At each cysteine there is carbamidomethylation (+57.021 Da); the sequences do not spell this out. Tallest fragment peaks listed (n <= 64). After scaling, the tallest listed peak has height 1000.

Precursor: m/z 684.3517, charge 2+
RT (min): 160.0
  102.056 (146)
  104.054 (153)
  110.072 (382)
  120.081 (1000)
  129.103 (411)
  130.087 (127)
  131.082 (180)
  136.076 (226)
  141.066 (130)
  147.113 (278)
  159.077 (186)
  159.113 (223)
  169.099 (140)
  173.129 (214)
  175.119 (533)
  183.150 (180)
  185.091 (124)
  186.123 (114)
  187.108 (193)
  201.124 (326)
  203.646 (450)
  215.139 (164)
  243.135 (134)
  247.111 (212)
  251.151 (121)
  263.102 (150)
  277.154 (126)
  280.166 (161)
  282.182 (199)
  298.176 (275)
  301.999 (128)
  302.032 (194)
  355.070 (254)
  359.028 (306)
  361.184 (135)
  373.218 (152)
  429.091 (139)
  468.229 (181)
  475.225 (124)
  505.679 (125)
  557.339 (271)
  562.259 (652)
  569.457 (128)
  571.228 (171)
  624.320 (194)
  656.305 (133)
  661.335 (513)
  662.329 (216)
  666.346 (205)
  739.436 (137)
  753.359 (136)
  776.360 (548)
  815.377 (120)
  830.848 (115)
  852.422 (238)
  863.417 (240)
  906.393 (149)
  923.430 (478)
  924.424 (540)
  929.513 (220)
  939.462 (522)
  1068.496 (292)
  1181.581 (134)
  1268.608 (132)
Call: VSLESVEGVW[Trp->Kynurenin]MK (confidence 0.85)
Mods: oxidation to kynurenine on W10 | Precursor mass error: +6.3 ppm | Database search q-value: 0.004 | From protein: Titin (TTN, Q8WZ42) | Location: 2379-2390
Matched peaks: 102.056 [imm E] | 104.054 [imm M] | 129.103 [y1-H2O] | 130.087 [y1-NH3] | 147.113 [y1] | 159.113 [a2] | 169.099 [b2-H2O] | 187.108 [b2] | 282.182 [b3-H2O] | 468.229 [y3] | 624.320 [y5] | 753.359 [y6] | 852.422 [y7] | 939.462 [y8] | 1068.496 [y9] | 1181.581 [y10] | 1268.608 [y11]

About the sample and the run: This one is from Homo sapiens. Digestion was done with trypsin. Fragmented by HCD.